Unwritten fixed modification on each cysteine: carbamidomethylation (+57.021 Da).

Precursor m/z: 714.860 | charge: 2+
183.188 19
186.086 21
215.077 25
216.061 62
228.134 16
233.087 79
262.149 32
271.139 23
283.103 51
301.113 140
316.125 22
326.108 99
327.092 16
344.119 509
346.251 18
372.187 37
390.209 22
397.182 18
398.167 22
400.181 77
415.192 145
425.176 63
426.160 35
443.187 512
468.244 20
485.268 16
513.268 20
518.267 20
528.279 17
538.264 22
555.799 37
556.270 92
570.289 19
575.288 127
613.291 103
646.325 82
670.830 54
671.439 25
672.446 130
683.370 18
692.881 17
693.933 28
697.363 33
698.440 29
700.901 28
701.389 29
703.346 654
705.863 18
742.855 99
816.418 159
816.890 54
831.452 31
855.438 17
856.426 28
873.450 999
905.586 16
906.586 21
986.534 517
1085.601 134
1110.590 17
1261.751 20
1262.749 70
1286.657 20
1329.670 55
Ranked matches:
#1 [Carbamyl]-N[Deamidated]GQVIGIGAGQQSR (prob. 95%)
Molecular formula: C57H97N21O22; Calculated mass: 1427.7117 Da; Protein's organism: Homo sapiens; Measured neutral mass: 1427.705 Da
Assignments:
internal GQ: 186.086
b2: 216.061
internal QV: 228.134
y2: 262.149
a3: 316.125
b3-H2O: 326.108
b3-NH3: 327.092
b3: 344.119
y3: 390.209
a4: 415.192
b4-H2O: 425.176
b4-NH3: 426.160
b4: 443.187
y4: 518.267
a5: 528.279
b5-H2O: 538.264
b5: 556.270
y5: 575.288
b6: 613.291
y6: 646.325
y7: 703.346
y9-H2O: 855.438
y9-NH3: 856.426
y9: 873.450
y10: 986.534
y11: 1085.601

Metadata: The origin of the sample is Homo sapiens. Sample conditions: strain: BT-474; material: cultured breast cancer cells; extract: full proteome, hydrophilic strong anion exchange fractionation; fraction: 4. Enzyme: trypsin. Fragmentation by HCD.